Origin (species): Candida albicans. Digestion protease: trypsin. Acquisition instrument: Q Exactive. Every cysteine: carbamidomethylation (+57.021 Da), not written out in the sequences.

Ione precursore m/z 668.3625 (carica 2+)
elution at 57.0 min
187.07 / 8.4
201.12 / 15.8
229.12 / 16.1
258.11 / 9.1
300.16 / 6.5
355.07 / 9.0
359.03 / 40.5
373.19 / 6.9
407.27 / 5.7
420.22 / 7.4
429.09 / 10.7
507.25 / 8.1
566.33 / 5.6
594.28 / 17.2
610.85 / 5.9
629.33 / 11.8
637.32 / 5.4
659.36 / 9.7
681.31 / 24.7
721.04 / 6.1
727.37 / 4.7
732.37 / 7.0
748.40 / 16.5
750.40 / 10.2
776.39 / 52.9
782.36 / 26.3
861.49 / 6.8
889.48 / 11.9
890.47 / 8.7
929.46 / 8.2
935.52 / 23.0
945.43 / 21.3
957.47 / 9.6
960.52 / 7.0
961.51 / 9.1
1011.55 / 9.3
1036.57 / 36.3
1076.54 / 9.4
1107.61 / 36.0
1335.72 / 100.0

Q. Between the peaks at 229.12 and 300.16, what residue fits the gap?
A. It works out to 71.04, which fits alanine (A) (residue mass 71.04).

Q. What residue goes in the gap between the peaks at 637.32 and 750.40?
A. The spacing comes out at 113.08. That corresponds to leucine or isoleucine (L/I), residue mass 113.08.

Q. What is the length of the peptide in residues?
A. The peptide is 12 residues long.

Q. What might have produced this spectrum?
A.
1. DLATGKIDDFIK | confident, 99%

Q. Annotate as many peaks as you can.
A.
- 201.12: a2
- 229.12: b2
- 300.16: b3
- 407.27: y3
- 610.85: y11^2
- 637.32: y5
- 659.36: parent-H2O^2
- 750.40: y6
- 929.46: b9
- 935.52: y8
- 1036.57: y9
- 1076.54: b10
- 1107.61: y10
- 1335.72: parent

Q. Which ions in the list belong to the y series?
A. y3, y5, y6, y8, y9, y10 and y11.

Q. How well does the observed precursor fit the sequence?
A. m/z (calc) = 668.3614; error = +1.7 ppm.

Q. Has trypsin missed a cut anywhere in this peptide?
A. Missed cleavage count: 1; located after K6.